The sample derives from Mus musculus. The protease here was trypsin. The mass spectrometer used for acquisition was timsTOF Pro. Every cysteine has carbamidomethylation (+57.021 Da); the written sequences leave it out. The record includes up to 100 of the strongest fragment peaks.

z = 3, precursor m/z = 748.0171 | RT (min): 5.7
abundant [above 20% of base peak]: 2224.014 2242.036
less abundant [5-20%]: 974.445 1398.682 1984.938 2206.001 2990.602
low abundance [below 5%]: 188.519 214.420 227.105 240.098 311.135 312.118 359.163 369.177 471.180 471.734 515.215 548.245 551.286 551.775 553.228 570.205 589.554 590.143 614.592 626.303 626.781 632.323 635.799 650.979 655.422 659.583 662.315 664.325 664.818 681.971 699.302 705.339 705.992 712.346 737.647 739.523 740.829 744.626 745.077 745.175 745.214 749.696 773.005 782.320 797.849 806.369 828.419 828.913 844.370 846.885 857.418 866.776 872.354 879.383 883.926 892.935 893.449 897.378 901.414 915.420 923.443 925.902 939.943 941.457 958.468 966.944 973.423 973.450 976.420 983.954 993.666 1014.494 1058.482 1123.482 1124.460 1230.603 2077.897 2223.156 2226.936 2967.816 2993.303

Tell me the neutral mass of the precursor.
Neutral mass: 2241.029 Da; formula: (m/z − 1.00728) × 3.

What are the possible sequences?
{"QEAEEEKAPEKPEDVQEEK": 0.99}

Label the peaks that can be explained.
2242.04: parent+ | 1398.68: y12+ | 1984.94: y17+ | 973.45: y8+ | 2077.90: b18-H2O+ | 632.32: y5+ | 570.21: b5-NH3+ | 892.94: y15++ | 664.33: y11++ | 662.32: y17+++ | 626.30: b11-H2O++ | 828.91: y14++ 13C | 240.10: b2-H2O+ | 705.34: y18+++ | 883.93: y15-H2O++ | 844.37: b7+ | 626.78: b11-NH3++ | 846.89: b15-NH3++ | 828.42: y14++ | 983.95: b17++ | 311.14: b3-H2O+ | 1124.46: b10-NH3+ | 312.12: b3-NH3+ | 1123.48: b10-H2O+ | 915.42: b8+ | 1230.60: y10+